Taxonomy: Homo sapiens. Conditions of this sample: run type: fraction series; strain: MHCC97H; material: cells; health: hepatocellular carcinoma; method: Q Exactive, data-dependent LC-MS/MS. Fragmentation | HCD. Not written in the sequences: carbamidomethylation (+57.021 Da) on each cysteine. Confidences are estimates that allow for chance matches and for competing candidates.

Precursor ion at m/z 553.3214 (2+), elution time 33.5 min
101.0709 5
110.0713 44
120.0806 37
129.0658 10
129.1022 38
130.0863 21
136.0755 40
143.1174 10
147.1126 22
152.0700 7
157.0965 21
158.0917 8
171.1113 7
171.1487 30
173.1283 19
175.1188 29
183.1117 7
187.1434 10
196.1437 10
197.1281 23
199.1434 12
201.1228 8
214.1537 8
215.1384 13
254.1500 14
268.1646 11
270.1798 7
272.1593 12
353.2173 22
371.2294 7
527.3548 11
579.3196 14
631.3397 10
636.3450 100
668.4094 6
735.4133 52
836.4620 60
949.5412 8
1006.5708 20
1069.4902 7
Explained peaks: 175.12 is y1 | 579.32 is y4 | 636.35 is y5 | 735.41 is y6 | 836.46 is y7 | 949.54 is y8 | 1006.57 is y9 | 157.10 is b2 | 270.18 is b3 | 371.23 is b4 | 158.09 is y1-NH3 | 353.22 is b4-H2O | 129.10 is a2 | 143.12 is int GL-CO | 171.11 is int GL | 173.13 is int TV-CO | 183.11 is int TV-H2O | 187.14 is int LT-CO | 197.13 is int LT-H2O | 201.12 is int TV | 215.14 is int LT | 254.15 is int GLT-H2O | 272.16 is int GLT | 101.07 is imm Q | 136.08 is imm Y
Match: VGLTVGYQIR (confident)
Formula: C50H84N14O14 | Mass error: -0.8 ppm | Explained intensity: 69% | Backbone bonds with an ion: 7 of 9 | Neutral mass: 1104.628 Da | Order not shown by the fragments: Y7-I9